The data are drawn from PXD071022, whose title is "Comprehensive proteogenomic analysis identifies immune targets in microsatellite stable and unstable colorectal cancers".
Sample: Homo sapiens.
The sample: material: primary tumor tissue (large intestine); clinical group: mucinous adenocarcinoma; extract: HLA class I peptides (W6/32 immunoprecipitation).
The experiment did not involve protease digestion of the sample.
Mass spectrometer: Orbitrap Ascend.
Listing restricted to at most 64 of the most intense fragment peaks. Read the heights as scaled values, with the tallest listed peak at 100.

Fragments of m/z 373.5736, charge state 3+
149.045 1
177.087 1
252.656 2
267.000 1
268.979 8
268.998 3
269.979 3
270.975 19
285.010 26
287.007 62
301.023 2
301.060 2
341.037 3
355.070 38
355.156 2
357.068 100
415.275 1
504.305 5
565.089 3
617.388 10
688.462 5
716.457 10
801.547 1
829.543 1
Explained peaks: 177.09 y2, 504.31 b4, 252.66 b4++, 617.39 b5, 716.46 b6, 829.54 b7, 415.28 b7++, 688.46 a6, 801.55 a7
Best hit: RPLHLVLLSA
Chance of being right: 0.90
Alternative assignments: none in contention
Calculated mass: 1117.6972 Da
Explained intensity: 12%
Protein: Coagulation factor X (F10, P00742)
Species: Homo sapiens
Observed mass: 1117.699 Da
Residues whose order the peaks leave open: R1-H4, S9-A10